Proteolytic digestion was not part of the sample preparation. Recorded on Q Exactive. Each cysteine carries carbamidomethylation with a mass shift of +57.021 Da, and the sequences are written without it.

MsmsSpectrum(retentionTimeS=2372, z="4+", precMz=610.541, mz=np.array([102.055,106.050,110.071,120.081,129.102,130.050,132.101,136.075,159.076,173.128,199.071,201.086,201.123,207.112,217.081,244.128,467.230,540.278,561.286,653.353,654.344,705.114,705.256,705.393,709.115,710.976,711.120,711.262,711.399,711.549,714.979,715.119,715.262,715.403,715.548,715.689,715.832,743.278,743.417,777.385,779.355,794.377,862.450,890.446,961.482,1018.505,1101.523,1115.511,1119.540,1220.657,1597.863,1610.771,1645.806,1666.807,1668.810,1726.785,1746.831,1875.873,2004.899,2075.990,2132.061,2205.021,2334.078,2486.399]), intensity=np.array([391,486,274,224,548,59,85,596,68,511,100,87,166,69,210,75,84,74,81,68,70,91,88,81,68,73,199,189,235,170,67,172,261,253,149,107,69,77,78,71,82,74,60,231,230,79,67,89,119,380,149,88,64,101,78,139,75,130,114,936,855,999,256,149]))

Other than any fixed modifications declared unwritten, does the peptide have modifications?
No modifications to list.

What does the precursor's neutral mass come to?
Evaluating 4 × (m/z − 1.00728) gives 2438.135 Da.

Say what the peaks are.
- 102.055: imm. E
- 106.050: y1
- 110.071: imm. H
- 120.081: imm. F
- 136.075: imm. Y
- 159.076: int SA
- 173.128: a2
- 201.123: b2
- 217.081: y2-H2O
- 467.230: b4
- 862.450: a8
- 890.446: b8
- 961.482: b9
- 1018.505: b10
- 1119.540: b11
- 1666.807: b15
- 2075.990: b18
- 2205.021: b19
- 2334.078: b20

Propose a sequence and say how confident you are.
SLEHKSAHAGTYEVRFFDEES
Reliability: high

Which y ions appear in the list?
y1.

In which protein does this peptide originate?
Translocon-associated protein subunit delta (Ssr4, Q62186), residues 90 to 110.

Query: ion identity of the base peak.
mz=2205.021; ion=b19; description=the first 19 residues (SLEHKSAHAGTYEVRFFDE), charge 1+